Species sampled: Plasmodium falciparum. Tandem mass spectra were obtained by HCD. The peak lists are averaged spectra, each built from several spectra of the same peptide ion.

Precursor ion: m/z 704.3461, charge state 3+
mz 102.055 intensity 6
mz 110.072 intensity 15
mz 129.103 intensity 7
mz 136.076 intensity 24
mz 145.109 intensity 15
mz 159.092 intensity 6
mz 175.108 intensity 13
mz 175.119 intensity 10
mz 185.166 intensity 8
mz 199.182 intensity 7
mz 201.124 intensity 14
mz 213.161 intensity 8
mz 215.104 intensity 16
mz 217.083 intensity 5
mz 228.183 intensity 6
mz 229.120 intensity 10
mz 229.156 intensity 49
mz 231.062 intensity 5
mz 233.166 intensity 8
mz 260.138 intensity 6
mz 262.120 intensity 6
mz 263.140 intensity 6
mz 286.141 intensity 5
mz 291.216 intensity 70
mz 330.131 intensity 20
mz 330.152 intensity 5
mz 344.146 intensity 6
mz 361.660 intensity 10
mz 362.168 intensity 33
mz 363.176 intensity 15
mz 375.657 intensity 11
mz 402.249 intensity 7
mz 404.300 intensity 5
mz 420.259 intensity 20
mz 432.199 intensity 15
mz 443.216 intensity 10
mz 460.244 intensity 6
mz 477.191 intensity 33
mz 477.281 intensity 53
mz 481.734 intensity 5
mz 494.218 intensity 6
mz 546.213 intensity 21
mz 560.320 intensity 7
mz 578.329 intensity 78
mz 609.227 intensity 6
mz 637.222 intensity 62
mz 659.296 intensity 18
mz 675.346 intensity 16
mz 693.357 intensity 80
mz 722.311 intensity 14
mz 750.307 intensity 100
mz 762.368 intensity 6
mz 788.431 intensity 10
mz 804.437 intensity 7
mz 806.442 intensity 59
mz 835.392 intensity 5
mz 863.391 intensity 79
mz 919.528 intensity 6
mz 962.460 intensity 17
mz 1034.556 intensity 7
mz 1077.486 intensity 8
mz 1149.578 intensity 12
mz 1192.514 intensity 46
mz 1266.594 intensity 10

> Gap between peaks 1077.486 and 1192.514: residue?
The difference is 115.028, which corresponds to aspartate (D), residue mass 115.027.

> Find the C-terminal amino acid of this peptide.
K, lysine.

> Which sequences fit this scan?
[iTRAQ4plex]-GC[Carbamidomethyl]DC[Carbamidomethyl]ILVDDIIDTGEK[iTRAQ4plex] [99%]

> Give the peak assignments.
291.216 y1+ +K[iTRAQ4plex], 420.259 y2+ +E, 477.281 y3+ +G, 578.329 y4+ +T, 693.357 y5+ +D, 806.442 y6+ +I, 919.528 y7+ +I, 1034.556 y8+ +D, 1149.578 y9+ +D, 477.191 b3+ +[iTRAQ4plex]-GC[Carbamidomethyl]D, 637.222 b4+ +C[Carbamidomethyl], 750.307 b5+ +I, 863.391 b6+ +L, 962.460 b7+ +V, 1077.486 b8+ +D, 1192.514 b9+ +D, 402.249 y2-H2O+, 560.320 y4-H2O+, 675.346 y5-H2O+, 788.431 y6-H2O+, 609.227 a4+, 722.311 a5+, 835.392 a6+, 185.166 int. LV-CO, 201.124 int. DI-CO, 213.161 int. LV, 215.104 int. VD, 217.083 int. DT, 229.120 int. DI, 231.062 int. DD, 330.131 int. VDD, 344.146 int. DDI, 443.216 int. LVDD, 102.055 immonium E, 145.109 whole tag

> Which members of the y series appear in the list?
y1, y2, y3, y4, y5, y6, y7, y8 and y9.